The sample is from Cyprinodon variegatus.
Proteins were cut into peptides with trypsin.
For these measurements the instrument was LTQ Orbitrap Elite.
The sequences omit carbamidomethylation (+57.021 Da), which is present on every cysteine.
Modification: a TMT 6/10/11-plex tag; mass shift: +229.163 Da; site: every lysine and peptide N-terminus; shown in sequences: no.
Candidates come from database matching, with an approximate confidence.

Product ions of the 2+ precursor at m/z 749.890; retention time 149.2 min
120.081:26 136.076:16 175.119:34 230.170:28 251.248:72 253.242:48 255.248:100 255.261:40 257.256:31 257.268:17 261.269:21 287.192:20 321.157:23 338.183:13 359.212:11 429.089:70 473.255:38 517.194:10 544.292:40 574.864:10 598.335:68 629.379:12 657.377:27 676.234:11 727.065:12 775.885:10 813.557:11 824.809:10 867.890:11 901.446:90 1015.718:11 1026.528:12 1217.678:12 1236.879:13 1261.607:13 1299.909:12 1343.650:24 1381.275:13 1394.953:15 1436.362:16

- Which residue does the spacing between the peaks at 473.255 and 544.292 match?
  Peak-to-peak difference 71.037; matches alanine (A), residue mass 71.037.

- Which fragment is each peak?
  120.081 imm(F), 136.076 imm(Y), 175.119 y1, 230.170 tag ion, 287.192 b1, 321.157 y2-NH3, 338.183 y2, 473.255 b3, 544.292 b4, 598.335 y4, 629.379 a5, 657.377 b5, 901.446 b7, 1026.528 y8

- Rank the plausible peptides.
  {"GADALEDFLYR": "99%"}